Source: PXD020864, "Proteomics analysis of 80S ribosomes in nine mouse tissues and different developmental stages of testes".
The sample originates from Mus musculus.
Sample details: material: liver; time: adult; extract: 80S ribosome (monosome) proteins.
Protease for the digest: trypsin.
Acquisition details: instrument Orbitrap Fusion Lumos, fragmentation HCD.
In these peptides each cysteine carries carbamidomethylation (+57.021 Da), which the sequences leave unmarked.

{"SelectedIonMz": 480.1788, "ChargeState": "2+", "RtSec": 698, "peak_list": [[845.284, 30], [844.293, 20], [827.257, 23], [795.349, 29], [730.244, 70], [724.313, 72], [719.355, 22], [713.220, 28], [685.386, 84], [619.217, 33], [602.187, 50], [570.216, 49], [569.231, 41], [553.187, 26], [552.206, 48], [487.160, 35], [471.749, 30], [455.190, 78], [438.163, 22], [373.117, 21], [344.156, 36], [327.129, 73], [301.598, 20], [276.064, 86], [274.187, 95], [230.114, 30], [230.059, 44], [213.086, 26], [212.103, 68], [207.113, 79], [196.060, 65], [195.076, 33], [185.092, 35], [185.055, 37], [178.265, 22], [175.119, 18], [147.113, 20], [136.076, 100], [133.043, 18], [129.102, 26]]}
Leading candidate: CDPNDQNP (prob. 0.99)
PTMs: only the fixed ones
Formula: C36H54N12O17S
Monoisotopic mass: 958.3451 Da
Explained intensity: 41%
Neutral mass: 958.343 Da
Order not fixed by the main ion series: C1-D2
Peak labels: 133.043 a1; 212.103 y2-H2O; 213.086 y2-NH3; 230.114 y2; 276.064 b2; 327.129 int. DPN; 373.117 b3; 455.190 y4-H2O; 487.160 b4; 569.231 y5-H2O; 570.216 y5-NH3; 602.187 b5; 713.220 b6-NH3; 730.244 b6; 827.257 b7-NH3; 844.293 b7